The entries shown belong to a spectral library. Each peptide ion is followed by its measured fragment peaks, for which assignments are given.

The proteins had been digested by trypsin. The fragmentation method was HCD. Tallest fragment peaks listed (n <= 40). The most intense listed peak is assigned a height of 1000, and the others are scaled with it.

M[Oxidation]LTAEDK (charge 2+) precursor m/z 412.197
(60.045, 136)
(70.066, 260)
(72.082, 82)
(74.061, 1000) imm T
(84.045, 112) imm E-H2O
(84.081, 387) imm K-NH3
(86.097, 283) imm L/I
(87.056, 71)
(88.040, 65) imm D
(101.071, 111)
(102.056, 100) imm E
(120.081, 69)
(127.087, 169)
(129.102, 407) y1-H2O
(130.086, 266) y1-NH3
(136.076, 164)
(141.102, 96)
(147.113, 399) y1
(155.081, 116)
(157.061, 68)
(169.133, 374)
(173.092, 112)
(175.119, 104)
(197.129, 145) b2-CH4SO
(226.119, 85)
(233.132, 531) a2
(244.129, 66) y2-H2O
(261.127, 105) b2
(262.140, 457) y2
(296.160, 137)
(318.884, 76)
(354.684, 65)
(373.172, 182) y3-H2O
(380.197, 147) p-CH4SO^2+
(391.182, 108) y3
(462.219, 169) y4
(563.267, 235) y5
(667.354, 75)
(668.334, 70)
(686.334, 116)
Probability: 99%